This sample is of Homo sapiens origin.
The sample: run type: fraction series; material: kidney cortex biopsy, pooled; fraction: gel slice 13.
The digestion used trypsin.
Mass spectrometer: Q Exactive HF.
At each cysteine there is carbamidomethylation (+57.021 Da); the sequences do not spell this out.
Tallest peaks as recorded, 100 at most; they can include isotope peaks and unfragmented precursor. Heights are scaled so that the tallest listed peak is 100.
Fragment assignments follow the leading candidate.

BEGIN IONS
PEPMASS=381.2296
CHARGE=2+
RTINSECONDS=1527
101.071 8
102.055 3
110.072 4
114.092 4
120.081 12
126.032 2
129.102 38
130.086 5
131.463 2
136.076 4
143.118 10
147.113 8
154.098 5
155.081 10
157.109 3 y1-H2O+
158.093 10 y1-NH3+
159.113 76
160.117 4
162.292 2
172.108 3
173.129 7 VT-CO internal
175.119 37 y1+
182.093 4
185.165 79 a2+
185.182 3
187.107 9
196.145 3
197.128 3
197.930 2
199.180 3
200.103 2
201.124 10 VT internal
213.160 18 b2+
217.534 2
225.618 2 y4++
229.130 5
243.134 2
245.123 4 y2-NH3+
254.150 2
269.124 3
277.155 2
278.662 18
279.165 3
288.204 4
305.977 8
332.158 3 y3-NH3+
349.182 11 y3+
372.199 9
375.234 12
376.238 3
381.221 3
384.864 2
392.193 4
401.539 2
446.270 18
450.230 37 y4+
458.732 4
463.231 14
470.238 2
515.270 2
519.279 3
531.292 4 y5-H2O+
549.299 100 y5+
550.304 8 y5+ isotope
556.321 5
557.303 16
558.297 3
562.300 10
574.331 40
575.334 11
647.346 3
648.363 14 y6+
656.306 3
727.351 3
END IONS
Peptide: LVVTSSR [confident, 99%]
PTMs: none | Chemical formula: C32H60N10O11 | Precursor error: +0.5 ppm | Intensity explained: 44% | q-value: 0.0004 | Source protein: WD repeat-containing protein 37 (WDR37, Q9Y2I8) | Neutral mass: 760.445 Da | Stretches of unproven order: none